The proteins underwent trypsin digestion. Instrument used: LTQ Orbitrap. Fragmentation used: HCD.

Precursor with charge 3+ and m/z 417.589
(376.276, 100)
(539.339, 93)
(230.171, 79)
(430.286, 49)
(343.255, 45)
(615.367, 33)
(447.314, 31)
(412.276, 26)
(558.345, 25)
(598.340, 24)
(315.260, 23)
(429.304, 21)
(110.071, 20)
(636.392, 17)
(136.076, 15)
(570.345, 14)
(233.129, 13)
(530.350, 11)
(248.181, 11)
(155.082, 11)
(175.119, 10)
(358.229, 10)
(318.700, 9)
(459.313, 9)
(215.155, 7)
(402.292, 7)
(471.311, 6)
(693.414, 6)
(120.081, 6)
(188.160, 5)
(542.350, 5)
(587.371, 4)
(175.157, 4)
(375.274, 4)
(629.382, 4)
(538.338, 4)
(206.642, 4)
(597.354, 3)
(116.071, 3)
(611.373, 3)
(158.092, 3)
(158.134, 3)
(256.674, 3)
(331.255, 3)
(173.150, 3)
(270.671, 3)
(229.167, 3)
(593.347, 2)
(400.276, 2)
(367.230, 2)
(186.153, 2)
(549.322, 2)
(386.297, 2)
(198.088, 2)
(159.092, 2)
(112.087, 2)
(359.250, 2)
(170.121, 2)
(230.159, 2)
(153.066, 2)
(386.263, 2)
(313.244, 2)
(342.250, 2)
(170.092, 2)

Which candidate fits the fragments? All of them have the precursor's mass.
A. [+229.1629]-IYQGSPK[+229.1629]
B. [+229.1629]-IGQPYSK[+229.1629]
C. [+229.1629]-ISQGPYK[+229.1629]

C - [+229.1629]-ISQGPYK[+229.1629]. Looking at matched b and y ions, we get 2 for A, 3 for B and 9 for C.

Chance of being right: 99%
Assignments: 136.076 -> Y immonium, 155.082 -> GP internal, 230.171 -> tag ion, 315.260 -> a1, 318.700 -> y3++, 343.255 -> b1, 359.250 -> y1-NH3, 376.276 -> y1, 402.292 -> a2, 412.276 -> b2-H2O, 430.286 -> b2, 530.350 -> a3, 539.339 -> y2, 558.345 -> b3, 587.371 -> a4, 597.354 -> b4-H2O, 598.340 -> b4-NH3, 615.367 -> b4, 636.392 -> y3, 693.414 -> y4